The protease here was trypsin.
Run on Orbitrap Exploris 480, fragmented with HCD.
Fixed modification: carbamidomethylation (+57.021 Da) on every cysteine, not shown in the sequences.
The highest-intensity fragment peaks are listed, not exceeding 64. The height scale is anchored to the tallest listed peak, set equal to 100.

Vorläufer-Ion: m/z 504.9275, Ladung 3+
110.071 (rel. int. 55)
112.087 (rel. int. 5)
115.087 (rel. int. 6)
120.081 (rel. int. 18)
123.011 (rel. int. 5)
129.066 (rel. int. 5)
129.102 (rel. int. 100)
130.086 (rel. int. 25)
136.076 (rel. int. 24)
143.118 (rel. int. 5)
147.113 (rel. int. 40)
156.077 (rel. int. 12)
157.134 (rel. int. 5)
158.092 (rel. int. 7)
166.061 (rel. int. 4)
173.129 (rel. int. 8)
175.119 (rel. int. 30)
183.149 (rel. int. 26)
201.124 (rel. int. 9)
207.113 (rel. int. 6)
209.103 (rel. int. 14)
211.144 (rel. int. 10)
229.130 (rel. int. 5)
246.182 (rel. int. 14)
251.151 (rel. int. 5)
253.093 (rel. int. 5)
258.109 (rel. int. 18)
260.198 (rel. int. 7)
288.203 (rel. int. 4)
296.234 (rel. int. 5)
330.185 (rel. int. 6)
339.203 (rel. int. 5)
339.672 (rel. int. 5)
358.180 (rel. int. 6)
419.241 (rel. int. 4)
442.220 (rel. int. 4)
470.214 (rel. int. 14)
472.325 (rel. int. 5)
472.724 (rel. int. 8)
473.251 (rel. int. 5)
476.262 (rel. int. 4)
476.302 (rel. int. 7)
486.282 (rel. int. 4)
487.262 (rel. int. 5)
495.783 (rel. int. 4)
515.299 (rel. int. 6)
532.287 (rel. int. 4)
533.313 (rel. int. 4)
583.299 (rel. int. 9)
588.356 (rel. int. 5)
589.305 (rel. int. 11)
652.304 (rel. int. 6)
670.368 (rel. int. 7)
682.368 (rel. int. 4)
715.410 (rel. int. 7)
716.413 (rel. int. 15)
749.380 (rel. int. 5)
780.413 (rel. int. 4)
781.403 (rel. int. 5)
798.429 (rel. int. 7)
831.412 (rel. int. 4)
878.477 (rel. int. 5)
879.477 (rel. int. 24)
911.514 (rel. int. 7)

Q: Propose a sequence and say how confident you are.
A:
* HANFIVNQGNATAR (99%)

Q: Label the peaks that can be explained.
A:
y1 175.12
y5 532.29
y6 589.31
y8 831.41
b2 209.10
b4 470.21
b5 583.30
b6 682.37
y1-17 158.09
y2-17 229.13
a4 442.22
imm H 110.07
imm R-17 112.09
imm F 120.08

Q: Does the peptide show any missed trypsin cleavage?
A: The peptide contains none.

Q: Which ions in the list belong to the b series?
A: b2, b4, b5 and b6.

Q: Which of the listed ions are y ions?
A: y1, y5, y6 and y8.

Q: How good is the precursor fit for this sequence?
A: The theoretical value, m/z 504.9271, yields a relative error of +0.9 ppm.